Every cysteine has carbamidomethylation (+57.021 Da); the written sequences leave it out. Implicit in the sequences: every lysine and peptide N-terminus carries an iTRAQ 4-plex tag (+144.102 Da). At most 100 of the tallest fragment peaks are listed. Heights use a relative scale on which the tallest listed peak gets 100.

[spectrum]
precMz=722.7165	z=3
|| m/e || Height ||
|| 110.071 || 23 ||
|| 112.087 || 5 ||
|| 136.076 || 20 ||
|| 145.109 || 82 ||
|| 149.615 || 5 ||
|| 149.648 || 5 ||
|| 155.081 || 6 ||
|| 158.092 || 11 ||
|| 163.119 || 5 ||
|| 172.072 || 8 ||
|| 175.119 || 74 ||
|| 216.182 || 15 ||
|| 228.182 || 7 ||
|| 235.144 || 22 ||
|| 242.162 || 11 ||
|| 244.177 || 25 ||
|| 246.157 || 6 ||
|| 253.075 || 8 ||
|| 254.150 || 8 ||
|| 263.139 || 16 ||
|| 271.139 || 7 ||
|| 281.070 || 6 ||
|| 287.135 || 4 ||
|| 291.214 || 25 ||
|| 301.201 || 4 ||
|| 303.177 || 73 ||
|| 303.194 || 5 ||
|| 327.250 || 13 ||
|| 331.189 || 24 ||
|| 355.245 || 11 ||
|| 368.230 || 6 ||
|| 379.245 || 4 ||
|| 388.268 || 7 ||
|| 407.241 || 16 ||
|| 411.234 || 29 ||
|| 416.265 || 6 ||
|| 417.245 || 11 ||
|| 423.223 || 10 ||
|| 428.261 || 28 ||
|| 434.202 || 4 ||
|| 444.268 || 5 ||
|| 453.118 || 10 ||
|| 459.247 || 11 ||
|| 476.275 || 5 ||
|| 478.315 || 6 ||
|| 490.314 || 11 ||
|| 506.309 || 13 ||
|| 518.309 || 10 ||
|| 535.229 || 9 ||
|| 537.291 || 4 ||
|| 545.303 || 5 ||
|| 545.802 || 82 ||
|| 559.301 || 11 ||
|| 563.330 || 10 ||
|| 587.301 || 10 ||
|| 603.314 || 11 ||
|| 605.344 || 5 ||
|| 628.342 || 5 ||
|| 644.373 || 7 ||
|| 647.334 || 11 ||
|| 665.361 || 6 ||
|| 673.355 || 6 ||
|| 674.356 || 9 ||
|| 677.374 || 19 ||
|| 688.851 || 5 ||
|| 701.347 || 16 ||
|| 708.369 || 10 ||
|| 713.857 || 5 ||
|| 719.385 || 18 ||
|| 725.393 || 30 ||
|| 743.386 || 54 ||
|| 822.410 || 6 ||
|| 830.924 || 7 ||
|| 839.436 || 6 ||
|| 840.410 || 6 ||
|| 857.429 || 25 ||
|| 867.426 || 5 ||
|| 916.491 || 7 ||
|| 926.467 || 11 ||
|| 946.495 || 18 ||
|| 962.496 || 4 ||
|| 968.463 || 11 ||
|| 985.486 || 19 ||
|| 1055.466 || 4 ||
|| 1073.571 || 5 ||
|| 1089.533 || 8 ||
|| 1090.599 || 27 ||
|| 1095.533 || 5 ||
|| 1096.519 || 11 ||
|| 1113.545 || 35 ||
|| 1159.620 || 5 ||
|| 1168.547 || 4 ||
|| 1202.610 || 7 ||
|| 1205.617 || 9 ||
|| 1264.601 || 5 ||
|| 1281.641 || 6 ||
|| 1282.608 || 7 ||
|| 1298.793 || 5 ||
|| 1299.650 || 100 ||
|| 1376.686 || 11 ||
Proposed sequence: VYVGNLGNN[Deamidated]GNKTELER
Conf.: secure, 99%
Monoisotopic mass: 2165.1320 Da
Error: -2.0 ppm
Taxon: Mus musculus
Residues whose order the peaks leave open: G7-N8, G10-K12, T13-E14, L15-E16
Annotation:
- 112.087: imm(R-NH3)
- 136.076: imm(Y)
- 145.109: intact tag
- 158.092: y1-NH3
- 175.119: y1
- 216.182: a1
- 244.177: b1
- 271.139: internal VGN
- 287.135: y2-NH3
- 379.245: a2
- 407.241: b2
- 417.245: y3
- 434.202: internal YVGN
- 444.268: internal GNK
- 478.315: a3
- 506.309: b3
- 537.291: y8-NH3^2
- 545.802: y8^2
- 563.330: b4
- 603.314: y9^2
- 647.334: y5
- 677.374: b5
- 688.851: y11^2
- 822.410: y14-NH3^2
- 830.924: y14^2
- 1073.571: y8-NH3
- 1090.599: y8
- 1205.617: y9
- 1376.686: y11

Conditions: The sample comes from Mus musculus. Sample conditions: material: sperm; itraq mix: Cmtm4 knockout and wild type. The digest was prepared with trypsin. Recorded on Q Exactive.